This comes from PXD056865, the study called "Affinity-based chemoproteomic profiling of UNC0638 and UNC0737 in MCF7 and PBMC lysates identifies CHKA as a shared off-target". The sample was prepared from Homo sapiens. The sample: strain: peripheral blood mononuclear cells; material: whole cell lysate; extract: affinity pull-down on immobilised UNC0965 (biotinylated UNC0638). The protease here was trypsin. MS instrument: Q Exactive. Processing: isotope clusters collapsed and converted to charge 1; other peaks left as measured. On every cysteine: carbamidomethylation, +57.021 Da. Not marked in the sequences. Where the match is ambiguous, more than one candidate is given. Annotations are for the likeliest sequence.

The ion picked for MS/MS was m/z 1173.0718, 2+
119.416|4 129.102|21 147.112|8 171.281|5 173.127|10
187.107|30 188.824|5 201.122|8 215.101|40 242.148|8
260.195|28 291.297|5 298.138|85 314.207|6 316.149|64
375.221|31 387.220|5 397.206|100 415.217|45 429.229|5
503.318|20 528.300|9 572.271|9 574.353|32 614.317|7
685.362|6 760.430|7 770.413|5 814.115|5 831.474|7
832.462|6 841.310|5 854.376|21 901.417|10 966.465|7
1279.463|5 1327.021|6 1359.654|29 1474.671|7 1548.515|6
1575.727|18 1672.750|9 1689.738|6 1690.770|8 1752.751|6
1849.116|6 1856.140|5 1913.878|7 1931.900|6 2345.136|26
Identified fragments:
y1 147.112
y2 260.195
y3 375.221
y4 503.318
y5 574.353
y6 760.430
y7 831.474
y12 1359.654
y13 1474.671
y14 1575.727
b2 215.101
b3 316.149
b4 415.217
b5 528.300
y1-H2O 129.102
y15-NH3 1672.750
y17-NH3 1913.878
b3-H2O 298.138
b4-H2O 397.206
a2 187.107
a4 387.220
parent 2345.136
int. VT-CO 173.127
int. VT 201.122
int. LQ 242.148
int. TVL 314.207
Assignment: DVTVLQNTDGNNNEAWAKDLK
Probability correct: 0.99
Precursor mass error: -0.2 ppm | Bonds covered: 14 of 20 | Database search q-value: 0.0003 | Protein: Lactotransferrin (LTF, P02788) | Position in protein: 566-586 | Observed mass: 2344.129 Da